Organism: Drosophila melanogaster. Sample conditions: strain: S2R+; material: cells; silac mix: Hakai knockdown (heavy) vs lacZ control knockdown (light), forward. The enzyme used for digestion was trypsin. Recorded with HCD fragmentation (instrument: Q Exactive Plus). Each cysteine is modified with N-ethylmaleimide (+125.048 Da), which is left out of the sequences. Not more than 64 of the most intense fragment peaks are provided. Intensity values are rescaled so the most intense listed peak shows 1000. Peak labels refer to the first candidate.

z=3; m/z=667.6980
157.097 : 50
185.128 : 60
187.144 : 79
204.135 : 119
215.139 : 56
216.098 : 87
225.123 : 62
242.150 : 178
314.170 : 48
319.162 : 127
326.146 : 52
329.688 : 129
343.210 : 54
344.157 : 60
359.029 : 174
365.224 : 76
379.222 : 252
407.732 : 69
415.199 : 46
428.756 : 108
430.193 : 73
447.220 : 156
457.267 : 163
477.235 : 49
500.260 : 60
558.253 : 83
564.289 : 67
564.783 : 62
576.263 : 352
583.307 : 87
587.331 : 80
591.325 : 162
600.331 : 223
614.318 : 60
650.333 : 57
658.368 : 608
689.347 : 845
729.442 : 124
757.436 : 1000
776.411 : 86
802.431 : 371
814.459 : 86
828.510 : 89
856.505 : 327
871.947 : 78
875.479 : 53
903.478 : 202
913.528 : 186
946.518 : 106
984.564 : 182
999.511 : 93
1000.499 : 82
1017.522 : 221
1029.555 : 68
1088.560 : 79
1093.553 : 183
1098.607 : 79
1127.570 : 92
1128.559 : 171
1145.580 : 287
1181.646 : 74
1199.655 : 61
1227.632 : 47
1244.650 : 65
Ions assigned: 204.135 (y2 +GK) | 319.162 (y3 +D) | 447.220 (y4 +Q) | 576.263 (y5 +E) | 689.347 (y6 +I) | 802.431 (y7 +I) | 903.478 (y8 +T) | 1017.522 (y9 +N) | 1088.560 (y10 +A) | 1145.580 (y11 +G) | 1244.650 (y12 +V) | 343.210 (b3 +SRV) | 587.331 (b5 +PF) | 658.368 (b6 +A) | 329.688 (b6 2+) | 757.436 (b7 +V) | 379.222 (b7 2+) | 856.505 (b8 +V) | 428.756 (b8 2+) | 913.528 (b9 +G) | 457.267 (b9 2+) | 984.564 (b10 +A) | 1098.607 (b11 +N) | 1199.655 (b12 +T) | 600.331 (b12 2+) | 430.193 (y4-NH3) | 558.253 (y5-H2O) | 999.511 (y9-H2O) | 1000.499 (y9-NH3) | 500.260 (y9-H2O 2+) | 1127.570 (y11-H2O) | 1128.559 (y11-NH3) | 564.289 (y11-H2O 2+) | 564.783 (y11-NH3 2+) | 1227.632 (y12-NH3) | 614.318 (y12-NH3 2+) | 1181.646 (b12-H2O) | 591.325 (b12-H2O 2+) | 729.442 (a7) | 828.510 (a8) | 157.097 (internal-VG) | 187.144 (internal-TI-CO) | 215.139 (internal-TI) | 216.098 (internal-NT) | 344.157 (internal-GANT)
Match: SRVPFAVVGANTIIEQDGK
Assignment confidence: very strong
Mods: none
Monoisotopic mass: 2000.0691 Da
Mass error: +1.5 ppm
Explained intensity: 83%
Cleavages seen: 14 of 18
Precursor neutral mass: 2000.072 Da
Order not shown by the fragments: S1-V3, P4-F5, G18-K19